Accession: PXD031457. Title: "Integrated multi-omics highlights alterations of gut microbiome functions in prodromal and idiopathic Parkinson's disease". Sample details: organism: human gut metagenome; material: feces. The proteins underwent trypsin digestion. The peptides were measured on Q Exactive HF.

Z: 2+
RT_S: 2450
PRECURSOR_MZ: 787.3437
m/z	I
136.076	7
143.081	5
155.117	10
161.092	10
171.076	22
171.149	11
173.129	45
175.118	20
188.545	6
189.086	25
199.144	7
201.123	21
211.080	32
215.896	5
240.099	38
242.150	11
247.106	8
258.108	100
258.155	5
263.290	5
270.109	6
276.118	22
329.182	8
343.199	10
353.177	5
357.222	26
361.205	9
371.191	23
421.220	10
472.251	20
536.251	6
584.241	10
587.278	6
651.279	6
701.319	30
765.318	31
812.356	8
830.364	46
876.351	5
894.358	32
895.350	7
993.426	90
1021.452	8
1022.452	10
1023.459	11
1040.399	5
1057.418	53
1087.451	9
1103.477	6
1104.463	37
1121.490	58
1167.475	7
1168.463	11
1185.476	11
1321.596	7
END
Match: TSSIQYENDDVM(ox)R
Estimated probability: 99%
Other possibilities: -
Modified residues: oxidation on M12
Theoretical neutral mass: 1572.6726 Da
Precursor error: +0.2 ppm
Share of listed intensity explained: 63%
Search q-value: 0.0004
Observed mass: 1572.673 Da
Order not fixed by the main ion series: T1-S2, V11-M12
Peaks accounted for: y1 at 175.118 | y3 at 421.220 | y4 at 536.251 | y5 at 651.279 | y6 at 765.318 | y7 at 894.358 | y8 at 1057.418 | y9 at 1185.476 | b2 at 189.086 | b3 at 276.118 | y2-CH4SO at 258.155 | y3-CH4SO at 357.222 | y4-CH4SO at 472.251 | y5-CH4SO at 587.278 | y6-CH4SO at 701.319 | y7-CH4SO at 830.364 | y7-H2O at 876.351 | y8-CH4SO at 993.426 | y8-NH3 at 1040.399 | y9-H2O at 1167.475 | y9-NH3 at 1168.463 | y9-H2O^2 at 584.241 | y11-CH4SO at 1321.596 | b2-H2O at 171.076 | b3-H2O at 258.108 | b4-H2O at 371.191 | a2 at 161.092 | internal SIQ at 329.182 | immonium Y at 136.076